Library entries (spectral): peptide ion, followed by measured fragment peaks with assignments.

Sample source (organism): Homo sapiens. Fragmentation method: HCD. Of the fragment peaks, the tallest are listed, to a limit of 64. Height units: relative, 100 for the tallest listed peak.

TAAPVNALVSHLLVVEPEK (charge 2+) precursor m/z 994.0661
147.113[9%] "y1"
169.134[13%] "internal PV-CO"
173.092[18%] "b2"
197.129[9%] "internal PV"
227.102[10%] "internal EP"
228.134[13%]
244.130[14%] "b3"
284.140[16%]
299.172[10%] "internal NAL"
311.173[17%] "internal PVN"
341.219[14%]
355.170[5%]
373.208[100%] "y3"
382.209[27%] "internal APVN"
484.240[15%] "y4-H2O"
487.229[26%]
495.291[11%] "internal PVNAL"
502.250[28%] "y4"
550.345[6%]
552.315[15%]
594.362[11%] "internal PVNALV"
601.318[20%] "y5"
603.313[11%]
625.328[13%] "b7"
649.408[9%]
652.386[6%]
700.386[16%] "y6"
750.385[10%]
774.945[13%]
813.473[14%] "y7"
872.500[61%] "y16++"
873.003[73%] "y16++ iso1"
908.016[20%] "y17++"
931.535[6%]
986.045[11%]
1029.516[11%]
1063.612[16%] "y9"
1143.676[8%]
1150.650[39%] "y10"
1151.638[27%]
1152.626[11%]
1174.665[9%] "b12"
1175.675[14%]
1222.610[23%]
1249.728[37%] "y11"
1287.737[12%] "b13"
1335.695[17%]
1336.695[24%]
1362.794[27%] "y12"
1371.807[10%]
1372.793[19%]
1386.822[11%] "b14"
1387.817[12%] "b14 iso1"
1433.845[15%] "y13"
1434.793[21%]
1436.837[8%]
1485.875[14%] "b15"
1500.846[9%]
1547.867[20%] "y14"
1549.862[8%]
1614.923[14%] "b16"
1615.904[20%]
1647.946[8%]
1743.999[11%] "y16"
Match probability: 0.99